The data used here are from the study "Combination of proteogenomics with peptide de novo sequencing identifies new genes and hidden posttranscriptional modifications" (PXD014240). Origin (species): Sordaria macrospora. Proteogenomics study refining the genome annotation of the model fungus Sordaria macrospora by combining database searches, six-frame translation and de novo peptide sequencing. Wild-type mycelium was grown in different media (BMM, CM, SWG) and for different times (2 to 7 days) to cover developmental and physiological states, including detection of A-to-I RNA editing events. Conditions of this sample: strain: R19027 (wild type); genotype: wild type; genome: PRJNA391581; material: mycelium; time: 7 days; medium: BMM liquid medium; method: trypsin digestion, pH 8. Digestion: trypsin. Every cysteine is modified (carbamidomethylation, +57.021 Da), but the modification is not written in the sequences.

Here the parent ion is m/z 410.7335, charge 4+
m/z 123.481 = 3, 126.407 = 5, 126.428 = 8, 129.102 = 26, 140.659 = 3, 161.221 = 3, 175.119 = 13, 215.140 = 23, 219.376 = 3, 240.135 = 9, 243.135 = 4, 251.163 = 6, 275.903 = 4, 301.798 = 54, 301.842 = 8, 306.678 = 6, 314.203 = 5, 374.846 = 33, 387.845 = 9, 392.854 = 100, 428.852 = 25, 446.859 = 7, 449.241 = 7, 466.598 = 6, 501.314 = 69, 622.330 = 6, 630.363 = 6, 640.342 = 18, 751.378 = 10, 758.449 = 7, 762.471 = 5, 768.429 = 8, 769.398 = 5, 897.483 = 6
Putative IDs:
- IESGRPIEKEPTKR (confidence 90%)
PTMs: none
Chemical formula: C70H122N22O23
Theoretical neutral mass: 1638.9053 Da
Precursor error: -0.3 ppm
Backbone bonds with an ion: 6 of 13
Source protein: Septin-type G domain-containing protein (SMACR_00919, A0A8S8ZRU6)
Residues: 438-451
Species: Sordaria macrospora
Measured neutral mass: 1638.905 Da
Residues whose order the peaks leave open: I1-E2, S3-P6, I7-E8, P11-K13
Assigned peaks: 175.119: y1; 215.140: a2; 243.135: b2; 251.163: y4^2; 306.678: y5-18^2; 466.598: y12^3; 501.314: y4; 622.330: b6-18; 630.363: y5; 640.342: b6; 758.449: y6